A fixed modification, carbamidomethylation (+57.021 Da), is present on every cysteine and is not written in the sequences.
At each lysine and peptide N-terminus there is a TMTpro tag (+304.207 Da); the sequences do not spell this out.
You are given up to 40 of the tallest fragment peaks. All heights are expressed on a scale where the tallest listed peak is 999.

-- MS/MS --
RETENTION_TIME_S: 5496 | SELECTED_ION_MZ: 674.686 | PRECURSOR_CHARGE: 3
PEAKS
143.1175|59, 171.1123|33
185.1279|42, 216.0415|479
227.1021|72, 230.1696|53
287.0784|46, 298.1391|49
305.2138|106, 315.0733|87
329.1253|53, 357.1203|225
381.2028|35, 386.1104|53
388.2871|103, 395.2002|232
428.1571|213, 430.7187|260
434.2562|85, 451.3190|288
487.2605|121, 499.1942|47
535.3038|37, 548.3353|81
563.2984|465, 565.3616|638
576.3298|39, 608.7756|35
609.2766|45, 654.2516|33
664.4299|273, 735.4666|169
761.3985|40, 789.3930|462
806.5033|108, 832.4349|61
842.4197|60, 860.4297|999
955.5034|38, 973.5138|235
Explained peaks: 451.3190 y1 +K; 565.3616 y2 +N; 664.4299 y3 +V; 735.4666 y4 +A; 806.5033 y5 +A; 434.2562 b1 +E; 563.2984 b2 +E; 789.3930 b4 +PE; 860.4297 b5 +A; 973.5138 b6 +L; 548.3353 y2-NH3; 842.4197 b5-H2O; 955.5034 b6-H2O; 535.3038 a2; 761.3985 a4; 832.4349 a5; 143.1175 internal AV-CO; 171.1123 internal AV; 185.1279 internal AL; 227.1021 internal EP; 287.0784 internal Y[+79.9663]A-CO; 298.1391 internal PEA; 315.0733 internal Y[+79.9663]A; 329.1253 internal LY[+79.9663]-CO; 357.1203 internal LY[+79.9663]; 386.1104 internal Y[+79.9663]AA; 428.1571 internal ALY[+79.9663]; 499.1942 internal ALY[+79.9663]A; 654.2516 internal PEALY[+79.9663]; 216.0415 Imm-Y(ph); 305.2138 tag ion
Sequence: EEPEALY[+79.9663]AAVNK 0.99
PTMs: phosphorylation on Y7
Molecular formula: C75[13C]14H143N16[15N]4O30P
Share of listed intensity explained: 86%
Protein's organism: Homo sapiens
Measured neutral mass: 2021.036 Da

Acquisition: The sample was prepared from Homo sapiens. Conditions of this sample: material: cultured cancer cells; medium: RPMI-1640 with 10% FBS; extract: phosphotyrosine peptide immunoprecipitation then Fe-NTA enrichment. The protease here was trypsin. Instrument: Orbitrap Exploris 480 (fragmentation by HCD).